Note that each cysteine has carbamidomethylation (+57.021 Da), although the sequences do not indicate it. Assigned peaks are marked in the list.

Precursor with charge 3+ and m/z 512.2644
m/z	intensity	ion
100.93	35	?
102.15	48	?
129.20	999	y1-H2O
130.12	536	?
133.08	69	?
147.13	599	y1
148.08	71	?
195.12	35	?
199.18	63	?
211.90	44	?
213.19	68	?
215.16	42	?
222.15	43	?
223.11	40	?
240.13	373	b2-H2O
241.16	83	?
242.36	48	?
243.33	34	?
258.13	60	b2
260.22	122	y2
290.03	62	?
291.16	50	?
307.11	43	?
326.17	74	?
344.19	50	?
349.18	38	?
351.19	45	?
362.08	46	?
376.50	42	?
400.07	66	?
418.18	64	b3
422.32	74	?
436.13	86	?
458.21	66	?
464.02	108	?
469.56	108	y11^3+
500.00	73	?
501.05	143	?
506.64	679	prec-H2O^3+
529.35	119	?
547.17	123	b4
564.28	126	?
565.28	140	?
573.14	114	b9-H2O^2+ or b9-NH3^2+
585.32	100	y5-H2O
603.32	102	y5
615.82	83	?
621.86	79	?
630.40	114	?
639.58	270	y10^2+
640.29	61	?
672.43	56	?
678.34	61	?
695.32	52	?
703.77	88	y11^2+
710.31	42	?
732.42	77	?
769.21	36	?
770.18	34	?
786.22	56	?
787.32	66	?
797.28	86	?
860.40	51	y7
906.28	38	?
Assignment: EKCEQEKETLLK
Confidence: confident
Also possible: n/a
Formula: C64H111N17O24S | Calculated mass: 1533.7709 Da | Precursor error: +0.3 ppm | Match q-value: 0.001 | Precursor neutral mass: 1533.771 Da | Order not shown by the fragments: E6-K7, E8-L10

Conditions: Peptides were generated by digestion with trypsin. MS instrument: Orbitrap Fusion Lumos. Low-resolution MS/MS; allow 0.5 m/z on fragment masses.